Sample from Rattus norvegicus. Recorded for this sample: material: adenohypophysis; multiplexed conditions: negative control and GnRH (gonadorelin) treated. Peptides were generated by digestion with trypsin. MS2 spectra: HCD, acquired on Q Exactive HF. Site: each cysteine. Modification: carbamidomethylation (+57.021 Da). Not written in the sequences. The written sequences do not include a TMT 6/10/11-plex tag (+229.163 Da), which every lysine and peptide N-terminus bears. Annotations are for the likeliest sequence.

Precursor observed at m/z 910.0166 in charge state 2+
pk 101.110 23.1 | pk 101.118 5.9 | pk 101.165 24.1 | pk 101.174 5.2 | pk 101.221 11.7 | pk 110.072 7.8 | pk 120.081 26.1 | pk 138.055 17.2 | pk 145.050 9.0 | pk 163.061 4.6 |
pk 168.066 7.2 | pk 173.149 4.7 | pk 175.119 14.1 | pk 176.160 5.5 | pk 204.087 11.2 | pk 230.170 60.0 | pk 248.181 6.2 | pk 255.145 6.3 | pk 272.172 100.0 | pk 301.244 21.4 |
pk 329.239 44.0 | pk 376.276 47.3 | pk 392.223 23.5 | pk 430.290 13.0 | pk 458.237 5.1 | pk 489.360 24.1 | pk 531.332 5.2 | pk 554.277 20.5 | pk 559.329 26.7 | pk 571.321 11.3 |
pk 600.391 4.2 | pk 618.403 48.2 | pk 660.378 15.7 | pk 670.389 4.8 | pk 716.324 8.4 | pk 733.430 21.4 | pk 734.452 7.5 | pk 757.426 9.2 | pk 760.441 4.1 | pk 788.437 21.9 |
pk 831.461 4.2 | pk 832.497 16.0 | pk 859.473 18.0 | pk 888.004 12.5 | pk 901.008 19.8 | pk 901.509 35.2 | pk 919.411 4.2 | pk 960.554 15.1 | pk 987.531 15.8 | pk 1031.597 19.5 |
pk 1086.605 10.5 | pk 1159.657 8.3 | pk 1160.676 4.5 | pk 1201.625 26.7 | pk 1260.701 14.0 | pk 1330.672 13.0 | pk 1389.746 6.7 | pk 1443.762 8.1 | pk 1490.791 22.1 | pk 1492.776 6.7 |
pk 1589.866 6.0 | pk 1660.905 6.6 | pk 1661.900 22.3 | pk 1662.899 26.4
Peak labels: 376.276 y1 +K | 489.360 y2 +L | 618.403 y3 +E | 733.430 y4 +D | 832.497 y5 +V | 960.554 y6 +Q | 1031.597 y7 +A | 1159.657 y8 +Q | 1260.701 y9 +T | 1389.746 y10 +E | 1490.791 y11 +T | 329.239 b1 +V | 430.290 b2 +T | 559.329 b3 +E | 660.378 b4 +T | 788.437 b5 +Q | 859.473 b6 +A | 987.531 b7 +Q | 1086.605 b8 +V | 1201.625 b9 +D | 1330.672 b10 +E | 1443.762 b11 +L | 600.391 y3-H2O | 571.321 y8-H2O 2+ | 301.244 a1 | 531.332 a3 | 760.441 a5 | 901.008 precursor-H2O 2+ | 901.509 precursor-NH3 2+ | 230.170 whole tag
Possible identities:
1. VTETQAQVDELK (0.99)
Modifications: only the fixed ones
Calculated mass: 1818.0140 Da
Mass error: +2.5 ppm
Share of listed intensity explained: 57%
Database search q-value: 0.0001
Stretches of unproven order: none